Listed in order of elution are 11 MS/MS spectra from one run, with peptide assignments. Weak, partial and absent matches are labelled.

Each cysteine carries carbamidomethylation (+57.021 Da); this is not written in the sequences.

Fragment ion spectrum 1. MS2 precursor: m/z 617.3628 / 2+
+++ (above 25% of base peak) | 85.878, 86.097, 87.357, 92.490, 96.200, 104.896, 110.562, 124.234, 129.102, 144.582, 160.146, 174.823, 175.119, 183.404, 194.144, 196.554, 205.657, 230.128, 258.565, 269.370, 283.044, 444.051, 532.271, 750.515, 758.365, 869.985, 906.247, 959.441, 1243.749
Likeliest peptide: unassigned

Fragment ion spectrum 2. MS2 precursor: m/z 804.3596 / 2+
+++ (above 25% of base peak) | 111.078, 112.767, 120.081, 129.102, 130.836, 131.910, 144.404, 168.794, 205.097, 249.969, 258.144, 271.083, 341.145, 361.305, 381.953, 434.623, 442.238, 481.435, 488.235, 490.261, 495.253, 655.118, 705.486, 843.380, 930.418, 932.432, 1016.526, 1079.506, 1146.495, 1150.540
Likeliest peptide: FGGSLSESSSSSSGGFK
Certainty: 90%
Alternative assignments: none found
Bonds covered: 5 of 16
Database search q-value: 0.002
Taxon: Sparus aurata
Fragment annotation: y5 at 495.253, y9 at 843.380, y10 at 930.418, y12 at 1146.495, b2 at 205.097, y1-H2O at 129.102, int GSL at 258.144, imm F at 120.081

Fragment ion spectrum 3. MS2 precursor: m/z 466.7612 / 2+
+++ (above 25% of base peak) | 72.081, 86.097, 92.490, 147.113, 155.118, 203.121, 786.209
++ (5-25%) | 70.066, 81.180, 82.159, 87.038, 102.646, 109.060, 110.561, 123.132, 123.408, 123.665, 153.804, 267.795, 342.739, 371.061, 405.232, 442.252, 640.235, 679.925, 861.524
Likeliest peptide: not identified

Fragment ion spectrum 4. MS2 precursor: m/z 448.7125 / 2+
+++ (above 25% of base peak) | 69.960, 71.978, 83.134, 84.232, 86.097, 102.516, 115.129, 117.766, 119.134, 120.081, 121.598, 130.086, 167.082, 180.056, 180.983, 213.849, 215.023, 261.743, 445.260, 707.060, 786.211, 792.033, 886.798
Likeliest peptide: not identified

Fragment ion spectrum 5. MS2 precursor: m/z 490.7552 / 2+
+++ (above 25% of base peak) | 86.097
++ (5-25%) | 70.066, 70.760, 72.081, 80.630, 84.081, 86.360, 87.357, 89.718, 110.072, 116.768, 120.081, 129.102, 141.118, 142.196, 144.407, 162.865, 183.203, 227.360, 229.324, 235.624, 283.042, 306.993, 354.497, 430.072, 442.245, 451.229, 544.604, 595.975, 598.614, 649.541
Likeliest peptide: no reliable match

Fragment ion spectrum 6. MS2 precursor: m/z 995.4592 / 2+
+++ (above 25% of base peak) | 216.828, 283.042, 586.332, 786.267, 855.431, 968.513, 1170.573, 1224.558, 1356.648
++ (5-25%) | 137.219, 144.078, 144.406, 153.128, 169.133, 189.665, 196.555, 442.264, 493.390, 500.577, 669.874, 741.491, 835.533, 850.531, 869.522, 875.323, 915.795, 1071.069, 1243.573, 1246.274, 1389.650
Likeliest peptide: not identified

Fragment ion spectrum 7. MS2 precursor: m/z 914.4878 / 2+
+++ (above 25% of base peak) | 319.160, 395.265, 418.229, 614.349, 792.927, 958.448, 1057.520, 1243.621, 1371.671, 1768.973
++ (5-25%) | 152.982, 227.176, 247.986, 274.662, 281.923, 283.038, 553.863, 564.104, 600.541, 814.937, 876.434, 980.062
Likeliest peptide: none found

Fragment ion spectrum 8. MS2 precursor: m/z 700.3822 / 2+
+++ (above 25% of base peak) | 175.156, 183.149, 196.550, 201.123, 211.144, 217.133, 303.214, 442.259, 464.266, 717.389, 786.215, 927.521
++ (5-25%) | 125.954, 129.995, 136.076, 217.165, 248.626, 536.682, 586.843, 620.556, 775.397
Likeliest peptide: no reliable match

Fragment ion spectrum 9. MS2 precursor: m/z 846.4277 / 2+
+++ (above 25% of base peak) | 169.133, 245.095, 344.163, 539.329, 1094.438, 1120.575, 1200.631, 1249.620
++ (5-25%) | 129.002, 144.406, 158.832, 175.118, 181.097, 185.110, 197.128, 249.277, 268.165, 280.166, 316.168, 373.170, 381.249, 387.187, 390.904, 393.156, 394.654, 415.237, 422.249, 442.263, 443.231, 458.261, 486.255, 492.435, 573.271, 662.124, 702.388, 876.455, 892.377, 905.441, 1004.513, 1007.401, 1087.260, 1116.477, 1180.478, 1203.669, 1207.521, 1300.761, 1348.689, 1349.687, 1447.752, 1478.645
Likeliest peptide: none found
Seems to contain ions of: LTGDVLSDWTEDEGR [z=2] - y1 at 175.118, b4 at 387.187, b5 at 486.255, y7 at 892.377, y8 at 1007.401, y9 at 1094.438, y10 at 1207.521, y13 at 1478.645

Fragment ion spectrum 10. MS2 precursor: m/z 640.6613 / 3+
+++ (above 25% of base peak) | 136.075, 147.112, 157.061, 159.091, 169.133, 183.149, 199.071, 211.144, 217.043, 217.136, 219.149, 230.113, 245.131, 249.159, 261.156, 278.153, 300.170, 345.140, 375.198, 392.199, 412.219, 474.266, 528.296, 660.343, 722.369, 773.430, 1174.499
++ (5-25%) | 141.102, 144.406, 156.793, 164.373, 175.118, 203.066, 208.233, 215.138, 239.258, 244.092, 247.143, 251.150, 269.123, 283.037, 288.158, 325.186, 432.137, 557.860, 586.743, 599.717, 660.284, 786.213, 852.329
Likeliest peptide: no confident match

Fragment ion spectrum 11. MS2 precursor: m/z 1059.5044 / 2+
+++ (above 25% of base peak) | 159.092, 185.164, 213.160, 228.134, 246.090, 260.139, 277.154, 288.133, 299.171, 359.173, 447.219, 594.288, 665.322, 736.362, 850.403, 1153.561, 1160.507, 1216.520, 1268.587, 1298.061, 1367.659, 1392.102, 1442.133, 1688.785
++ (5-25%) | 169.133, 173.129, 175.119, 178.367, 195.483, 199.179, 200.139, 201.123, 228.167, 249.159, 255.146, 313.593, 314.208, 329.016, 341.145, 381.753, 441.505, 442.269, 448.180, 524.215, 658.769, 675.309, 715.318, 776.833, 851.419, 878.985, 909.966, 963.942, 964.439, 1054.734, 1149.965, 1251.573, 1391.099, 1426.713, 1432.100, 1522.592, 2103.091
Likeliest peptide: unassigned

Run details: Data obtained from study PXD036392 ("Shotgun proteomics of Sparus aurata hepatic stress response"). The sample was prepared from Sparus aurata. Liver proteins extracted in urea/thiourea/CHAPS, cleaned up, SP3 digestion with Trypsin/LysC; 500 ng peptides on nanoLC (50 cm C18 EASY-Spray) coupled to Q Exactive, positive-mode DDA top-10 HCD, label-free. Experimental condition: material: liver; trial: overcrowding; time: 54 days. Protease for the digest: trypsin. Analysis was carried out on Q Exactive.